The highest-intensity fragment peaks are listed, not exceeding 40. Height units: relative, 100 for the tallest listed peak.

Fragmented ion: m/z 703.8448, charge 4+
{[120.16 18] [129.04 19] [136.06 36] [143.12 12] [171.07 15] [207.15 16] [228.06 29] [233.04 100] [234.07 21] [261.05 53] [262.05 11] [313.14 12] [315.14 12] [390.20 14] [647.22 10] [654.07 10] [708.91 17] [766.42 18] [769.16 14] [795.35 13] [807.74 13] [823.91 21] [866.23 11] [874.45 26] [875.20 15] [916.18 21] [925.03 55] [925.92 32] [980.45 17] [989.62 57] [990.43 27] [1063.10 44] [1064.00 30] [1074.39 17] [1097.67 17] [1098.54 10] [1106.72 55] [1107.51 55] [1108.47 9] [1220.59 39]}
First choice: LFIGGLSFETTDDSLREHFEQWGK
ID confidence: 90%
Other possibilities: n/a
Modified residues: none | Calculated monoisotopic mass: 2811.3504 Da | Precursor error: -0.1 ppm | Matched intensity: 51% | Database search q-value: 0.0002
Fragment annotation:
{[120.16 18] [F immonium] [129.04 19] [y1-H2O] [136.06 36] [?] [143.12 12] [?] [171.07 15] [?] [207.15 16] [?] [228.06 29] [?] [233.04 100] [a2] [234.07 21] [?] [261.05 53] [b2] [262.05 11] [?] [313.14 12] [?] [315.14 12] [?] [390.20 14] [y3] [647.22 10] [y5] [654.07 10] [?] [708.91 17] [?] [766.42 18] [y12++] [769.16 14] [?] [795.35 13] [?] [807.74 13] [?] [823.91 21] [y13++] [866.23 11] [?] [874.45 26] [y14++] [875.20 15] [?] [916.18 21] [?] [925.03 55] [y15++] [925.92 32] [?] [980.45 17] [y16-H2O++] [989.62 57] [y16++] [990.43 27] [?] [1063.10 44] [y17++] [1064.00 30] [?] [1074.39 17] [?] [1097.67 17] [y18-H2O++] [1098.54 10] [?] [1106.72 55] [y18++] [1107.51 55] [?] [1108.47 9] [?] [1220.59 39] [?]}

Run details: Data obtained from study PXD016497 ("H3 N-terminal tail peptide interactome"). Sample source (organism): Xenopus laevis. Conditions of this sample: material: egg extract; extract: biotinylated H3.3 N-terminal tail peptide pull-down, streptavidin beads. Proteins were digested with trypsin. The peptide ions were fragmented by HCD; the mass spectrometer was Orbitrap Fusion. Expect fragment mass errors of up to 0.5 m/z.